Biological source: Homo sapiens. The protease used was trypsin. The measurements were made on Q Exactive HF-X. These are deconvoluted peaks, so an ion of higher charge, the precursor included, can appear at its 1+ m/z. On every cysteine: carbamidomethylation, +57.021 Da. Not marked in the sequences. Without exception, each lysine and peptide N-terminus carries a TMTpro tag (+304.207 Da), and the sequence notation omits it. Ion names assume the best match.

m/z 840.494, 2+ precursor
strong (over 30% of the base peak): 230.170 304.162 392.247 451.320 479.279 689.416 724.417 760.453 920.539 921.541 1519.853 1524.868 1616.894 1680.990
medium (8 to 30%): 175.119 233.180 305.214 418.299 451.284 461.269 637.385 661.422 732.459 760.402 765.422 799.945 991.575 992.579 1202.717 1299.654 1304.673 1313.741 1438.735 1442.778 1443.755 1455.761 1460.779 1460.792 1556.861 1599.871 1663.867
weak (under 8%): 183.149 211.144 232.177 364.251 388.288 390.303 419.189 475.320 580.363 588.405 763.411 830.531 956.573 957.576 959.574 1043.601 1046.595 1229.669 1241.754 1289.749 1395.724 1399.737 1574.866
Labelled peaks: b5 760.45, b4 689.42, b2 479.28, y4 724.42, y6 920.54, b1 392.25, y1 451.32, intact tag 305.21, a4 661.42, y3 637.39, a2 451.28, a5 732.46, y7 991.58, b2-H2O 461.27, y2 580.36, a1 364.25, b7 956.57, b8 1043.60, b10 1229.67
Peptide: SSPLAPVSGEK
Confidence: confident
Mods: only the fixed ones
Formula: C62[13C]14H128N14[15N]4O23
Monoisotopic mass: 1678.9751 Da
Share of listed intensity explained: 39%
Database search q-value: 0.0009
Precursor neutral mass: 1678.973 Da
Order not shown by the fragments: P3-L4, P6-V7